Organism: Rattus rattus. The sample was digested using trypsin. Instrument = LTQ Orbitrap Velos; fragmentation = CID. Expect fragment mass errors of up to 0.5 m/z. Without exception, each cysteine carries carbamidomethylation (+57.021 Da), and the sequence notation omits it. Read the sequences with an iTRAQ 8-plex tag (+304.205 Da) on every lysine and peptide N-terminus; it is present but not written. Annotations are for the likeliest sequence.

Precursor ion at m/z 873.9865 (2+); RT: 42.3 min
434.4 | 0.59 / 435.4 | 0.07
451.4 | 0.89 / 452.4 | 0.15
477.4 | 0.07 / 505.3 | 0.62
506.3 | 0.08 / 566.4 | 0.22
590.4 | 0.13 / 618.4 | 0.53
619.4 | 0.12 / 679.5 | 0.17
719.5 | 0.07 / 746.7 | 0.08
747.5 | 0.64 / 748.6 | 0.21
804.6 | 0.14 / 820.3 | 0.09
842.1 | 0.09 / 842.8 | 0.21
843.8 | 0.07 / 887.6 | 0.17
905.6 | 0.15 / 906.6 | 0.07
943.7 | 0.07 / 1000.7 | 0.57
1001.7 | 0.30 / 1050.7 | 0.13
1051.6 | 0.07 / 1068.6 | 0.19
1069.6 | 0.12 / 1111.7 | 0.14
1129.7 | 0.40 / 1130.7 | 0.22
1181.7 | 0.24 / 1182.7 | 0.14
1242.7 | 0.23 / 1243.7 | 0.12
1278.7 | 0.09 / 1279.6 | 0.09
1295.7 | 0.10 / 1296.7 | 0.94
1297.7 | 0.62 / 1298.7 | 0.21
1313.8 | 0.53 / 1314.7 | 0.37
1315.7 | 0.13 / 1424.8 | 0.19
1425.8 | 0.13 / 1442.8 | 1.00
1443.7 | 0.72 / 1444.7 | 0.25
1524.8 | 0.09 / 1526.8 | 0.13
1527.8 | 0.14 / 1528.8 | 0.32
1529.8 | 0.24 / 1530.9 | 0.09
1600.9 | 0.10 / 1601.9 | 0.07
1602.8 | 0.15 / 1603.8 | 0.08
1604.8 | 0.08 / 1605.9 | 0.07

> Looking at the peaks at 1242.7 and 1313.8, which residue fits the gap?
A difference of 71.1 is observed; it matches alanine (A), residue mass 71.0.

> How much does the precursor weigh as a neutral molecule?
From (m/z − 1.00728) × 2 we get 1745.958 Da.

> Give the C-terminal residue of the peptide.
Lysine [K].

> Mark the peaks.
451.4 y1 +K; 566.4 y2 +D; 679.5 y3 +I; 943.7 y5 +TY; 1000.7 y6 +G; 1129.7 y7 +E; 1242.7 y8 +I; 1313.8 y9 +A; 434.4 b1 +E; 505.3 b2 +A; 618.4 b3 +I; 747.5 b4 +E; 804.6 b5 +G; 905.6 b6 +T; 1068.6 b7 +Y; 1181.7 b8 +I; 1296.7 b9 +D; 1111.7 y7-H2O; 887.6 b6-H2O; 1050.7 b7-H2O; 1278.7 b9-H2O; 477.4 a2; 590.4 a3; 719.5 a4; 435.4 b1 M+1; 452.4 y1 M+1; 506.3 b2 M+1; 619.4 b3 M+1; 748.6 b4 M+1; 906.6 b6 M+1; 1001.7 y6 M+1; 1069.6 b7 M+1; 1130.7 y7 M+1; 1182.7 b8 M+1; 1243.7 y8 M+1; 1279.6 b9-H2O M+1; 1297.7 b9 M+1; 1314.7 y9 M+1

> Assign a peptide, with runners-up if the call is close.
EAIEGTYIDK
Assignment confidence: firm, 99%

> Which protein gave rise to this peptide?
Small ribosomal subunit protein uS17 (Rps11, P62282, Rattus norvegicus), residues 49 to 58; the same sequence is also encoded elsewhere (other genes: 1).

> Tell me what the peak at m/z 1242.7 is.
The peak at m/z 1242.7 comes from y8, that is, the last 8 residues (IEGTYIDK), charge 1+.

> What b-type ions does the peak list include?
b1, b2, b3, b4, b5, b6, b7, b8 and b9.

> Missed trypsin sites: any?
None present.